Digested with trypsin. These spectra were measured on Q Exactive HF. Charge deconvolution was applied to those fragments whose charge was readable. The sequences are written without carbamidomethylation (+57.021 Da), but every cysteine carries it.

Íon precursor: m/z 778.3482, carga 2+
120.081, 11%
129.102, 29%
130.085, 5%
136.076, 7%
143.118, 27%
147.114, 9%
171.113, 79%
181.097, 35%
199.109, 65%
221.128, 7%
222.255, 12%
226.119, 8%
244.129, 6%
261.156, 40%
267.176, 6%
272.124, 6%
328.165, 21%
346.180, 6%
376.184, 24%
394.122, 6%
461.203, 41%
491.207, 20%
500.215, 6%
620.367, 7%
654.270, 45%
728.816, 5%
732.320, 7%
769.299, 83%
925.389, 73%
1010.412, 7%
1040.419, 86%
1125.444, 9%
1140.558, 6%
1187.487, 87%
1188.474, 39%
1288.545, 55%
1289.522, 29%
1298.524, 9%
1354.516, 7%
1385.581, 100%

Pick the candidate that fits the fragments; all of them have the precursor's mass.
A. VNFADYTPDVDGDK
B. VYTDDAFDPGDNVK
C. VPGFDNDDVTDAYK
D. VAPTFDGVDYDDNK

VAPTFDGVDYDDNK, listed as D. Compare the matched b and y ions: 2 for A, 2 for B, 2 for C and 13 for D.

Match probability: 99%
Fragment matches: 1385.58 is y12; 1187.49 is y10; 1040.42 is y9; 769.30 is y6; 171.11 is b2; 925.39 is y8; 199.11 is internal-PT; 1288.55 is y11; 654.27 is y5; 461.20 is internal-PTFD; 261.16 is y2; 181.10 is internal-PT-H2O; 129.10 is y1-H2O; 143.12 is a2; 376.18 is y3; 328.17 is internal-PTF-H2O; 491.21 is y4; 120.08 is Imm-F; 147.11 is y1; 136.08 is Imm-Y; 394.12 is internal-DYD; 346.18 is internal-PTF; 272.12 is internal-DGV; 244.13 is y2-NH3; 130.09 is y1-NH3; 728.82 is y13(2+)